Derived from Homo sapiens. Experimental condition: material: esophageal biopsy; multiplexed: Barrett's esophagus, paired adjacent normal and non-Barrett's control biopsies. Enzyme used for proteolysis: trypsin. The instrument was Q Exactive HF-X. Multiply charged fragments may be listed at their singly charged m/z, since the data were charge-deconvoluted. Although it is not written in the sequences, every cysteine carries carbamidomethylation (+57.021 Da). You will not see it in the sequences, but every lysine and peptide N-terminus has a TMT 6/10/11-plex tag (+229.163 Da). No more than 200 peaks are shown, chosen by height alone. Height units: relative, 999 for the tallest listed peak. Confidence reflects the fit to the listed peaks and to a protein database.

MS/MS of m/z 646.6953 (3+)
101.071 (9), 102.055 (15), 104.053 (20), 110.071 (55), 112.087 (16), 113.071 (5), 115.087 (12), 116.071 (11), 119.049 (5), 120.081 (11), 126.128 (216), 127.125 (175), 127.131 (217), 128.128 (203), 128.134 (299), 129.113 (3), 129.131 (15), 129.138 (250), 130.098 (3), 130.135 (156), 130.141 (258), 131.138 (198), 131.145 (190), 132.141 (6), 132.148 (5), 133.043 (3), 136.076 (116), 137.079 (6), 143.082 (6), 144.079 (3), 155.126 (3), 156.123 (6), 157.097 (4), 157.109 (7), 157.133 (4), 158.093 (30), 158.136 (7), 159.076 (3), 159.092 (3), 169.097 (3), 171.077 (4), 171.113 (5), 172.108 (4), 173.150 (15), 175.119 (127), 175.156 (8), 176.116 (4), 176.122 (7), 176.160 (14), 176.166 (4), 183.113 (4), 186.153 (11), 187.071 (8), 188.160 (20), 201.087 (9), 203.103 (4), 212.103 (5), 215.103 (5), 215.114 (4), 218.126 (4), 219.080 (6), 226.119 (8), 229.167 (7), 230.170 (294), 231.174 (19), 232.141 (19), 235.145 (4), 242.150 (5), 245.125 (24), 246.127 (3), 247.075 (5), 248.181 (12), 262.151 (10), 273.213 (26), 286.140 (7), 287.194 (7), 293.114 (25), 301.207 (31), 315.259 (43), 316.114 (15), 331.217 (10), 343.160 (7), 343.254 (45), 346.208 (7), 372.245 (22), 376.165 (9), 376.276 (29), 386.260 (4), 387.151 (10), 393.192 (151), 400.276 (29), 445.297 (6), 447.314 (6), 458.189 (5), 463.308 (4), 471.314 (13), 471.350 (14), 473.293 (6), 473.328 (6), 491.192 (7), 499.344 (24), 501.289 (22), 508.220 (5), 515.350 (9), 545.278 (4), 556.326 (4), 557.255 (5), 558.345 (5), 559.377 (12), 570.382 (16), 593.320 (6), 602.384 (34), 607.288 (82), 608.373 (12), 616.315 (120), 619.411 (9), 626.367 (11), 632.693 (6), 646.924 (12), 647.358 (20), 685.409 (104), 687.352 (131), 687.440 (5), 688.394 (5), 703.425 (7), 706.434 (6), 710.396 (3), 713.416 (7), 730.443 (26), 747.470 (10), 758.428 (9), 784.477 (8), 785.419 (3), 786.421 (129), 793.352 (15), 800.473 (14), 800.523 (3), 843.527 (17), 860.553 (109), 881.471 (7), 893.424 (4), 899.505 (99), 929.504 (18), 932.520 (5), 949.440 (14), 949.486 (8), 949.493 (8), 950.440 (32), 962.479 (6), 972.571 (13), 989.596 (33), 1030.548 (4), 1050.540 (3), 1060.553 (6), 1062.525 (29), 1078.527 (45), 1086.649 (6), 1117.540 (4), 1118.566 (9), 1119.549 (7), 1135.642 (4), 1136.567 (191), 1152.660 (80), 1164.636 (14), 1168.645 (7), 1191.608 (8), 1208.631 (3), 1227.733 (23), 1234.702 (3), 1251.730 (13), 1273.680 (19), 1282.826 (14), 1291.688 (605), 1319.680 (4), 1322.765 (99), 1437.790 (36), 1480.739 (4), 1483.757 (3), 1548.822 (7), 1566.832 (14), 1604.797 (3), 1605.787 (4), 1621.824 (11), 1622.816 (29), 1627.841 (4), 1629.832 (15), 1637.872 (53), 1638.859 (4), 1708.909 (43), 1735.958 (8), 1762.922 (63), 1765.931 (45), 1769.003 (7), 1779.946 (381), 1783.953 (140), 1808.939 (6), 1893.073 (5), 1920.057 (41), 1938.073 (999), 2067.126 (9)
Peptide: AAEDAVYELQSKR
Posterior probability: 0.99
Also possible: n/a
PTMs: only the fixed ones | Precursor mass error: +0.9 ppm | Matched intensity: 61% | Bonds covered: 11 of 12 | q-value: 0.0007 | Taxon: Homo sapiens | Order not shown by the fragments: S11-K12
Fragment annotation: y1 175.119 | y3 619.411 | y4 747.470 | y5 860.553 | y6 989.596 | y7 1152.660 | y8 1251.730 | y8^2 626.367 | y9 1322.765 | y10 1437.790 | y11 1566.832 | y12 1637.872 | b1 301.207 | b2 372.245 | b3 501.289 | b4 616.315 | b5 687.352 | b6 786.421 | b7 949.486 | b8 1078.527 | b9 1191.608 | b10 1319.680 | y1-H2O 157.109 | y1-NH3 158.093 | y2-NH3 515.350 | y3-NH3 602.384 | y4-NH3 730.443 | y5-NH3 843.527 | y6-NH3 972.571 | y7-NH3 1135.642 | y8-NH3 1234.702 | y10-H2O^2 710.396 | y11-H2O 1548.822 | a1 273.213 | a3 473.293 | a6 758.428 | prec 1938.073 | internal DAV 286.140 | internal AED 316.114 | internal AEDA 387.151 | imm. Q 101.071 | imm. E 102.055 | imm. R-NH3 112.087 | imm. R 129.113 | imm. Y 136.076 | intact tag 230.170 | tag reporter 126.128 | tag reporter 127.125 | tag reporter 127.131 | tag reporter 128.128 | tag reporter 128.134 | tag reporter 129.131 | tag reporter 129.138 | tag reporter 130.135 | tag reporter 130.141 | tag reporter 131.138 | tag reporter 131.145 | tag reporter isotope 132.141 | tag reporter isotope 132.148 | imm. Y isotope 137.079 | y1 isotope 176.122 | intact tag isotope 231.174